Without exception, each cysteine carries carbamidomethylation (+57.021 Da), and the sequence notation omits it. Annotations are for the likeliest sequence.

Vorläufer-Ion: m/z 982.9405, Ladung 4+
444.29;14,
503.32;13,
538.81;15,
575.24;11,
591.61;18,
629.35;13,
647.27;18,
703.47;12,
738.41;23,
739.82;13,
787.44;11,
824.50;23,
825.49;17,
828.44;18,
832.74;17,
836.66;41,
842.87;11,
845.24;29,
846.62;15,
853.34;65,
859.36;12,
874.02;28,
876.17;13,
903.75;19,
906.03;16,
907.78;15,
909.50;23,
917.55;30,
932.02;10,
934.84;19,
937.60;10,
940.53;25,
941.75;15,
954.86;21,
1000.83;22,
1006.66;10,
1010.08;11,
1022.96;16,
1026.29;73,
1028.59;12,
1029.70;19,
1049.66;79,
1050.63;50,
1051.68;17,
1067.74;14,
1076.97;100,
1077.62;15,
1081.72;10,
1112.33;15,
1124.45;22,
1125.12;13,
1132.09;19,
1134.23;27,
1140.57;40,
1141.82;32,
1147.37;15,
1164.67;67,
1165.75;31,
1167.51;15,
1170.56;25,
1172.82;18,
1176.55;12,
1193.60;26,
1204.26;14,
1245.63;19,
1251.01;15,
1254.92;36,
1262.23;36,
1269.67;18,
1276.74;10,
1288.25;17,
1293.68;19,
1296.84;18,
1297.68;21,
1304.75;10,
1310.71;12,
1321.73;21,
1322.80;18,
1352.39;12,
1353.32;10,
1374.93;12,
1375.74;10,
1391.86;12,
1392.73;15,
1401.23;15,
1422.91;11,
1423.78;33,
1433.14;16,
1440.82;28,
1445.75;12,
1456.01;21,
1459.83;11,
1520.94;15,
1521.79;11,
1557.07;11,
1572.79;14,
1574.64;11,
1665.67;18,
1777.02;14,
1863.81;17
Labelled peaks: [(738.41, "y6+"), (853.34, "y7+ +D"), (1049.66, "y9+ +PV"), (1164.67, "y10+ +D"), (1293.68, "y11+ +E"), (1026.29, "y18++"), (1076.97, "y19++ +T"), (647.27, "b6+"), (1193.60, "b11+"), (1321.73, "b12+ +Q"), (1140.57, "b21++"), (1440.82, "b26++"), (629.35, "b6-H2O+"), (1176.55, "b11-NH3+"), (1304.75, "y23++ or b12-NH3+"), (1050.63, "y9+ isotope"), (1165.75, "y10+ isotope"), (1322.80, "b12+ isotope")]
Suggested sequence: VCGLCGNFDGIQNNDLTSSNLQVEEDPVDFGNSWK
Confidence: fairly confident, 90%
Molecular formula: C166H250N46O61S2; Calculated mass: 3927.7316 Da; Precursor mass error: +0.3 ppm; Matched intensity: 33%; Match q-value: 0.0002; Protein: von Willebrand factor (VWF, P04275); Residues: 992-1026

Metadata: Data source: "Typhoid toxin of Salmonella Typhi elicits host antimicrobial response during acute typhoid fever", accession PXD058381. The sample analysed here came from Homo sapiens. Plasma immunodepleted of 14 abundant proteins (MARS-14), acetone precipitated, S-Trap trypsin digestion; nanoLC (125 min gradient, C18) on Orbitrap Elite, label-free quantification with MaxQuant. Recorded for this sample: material: blood plasma, immunodepleted of 14 abundant proteins. Protein digestion was performed with trypsin. The instrument in this experiment was LTQ Orbitrap Elite; ions were fragmented by CID. Low-resolution MS/MS; allow 0.5 m/z on fragment masses.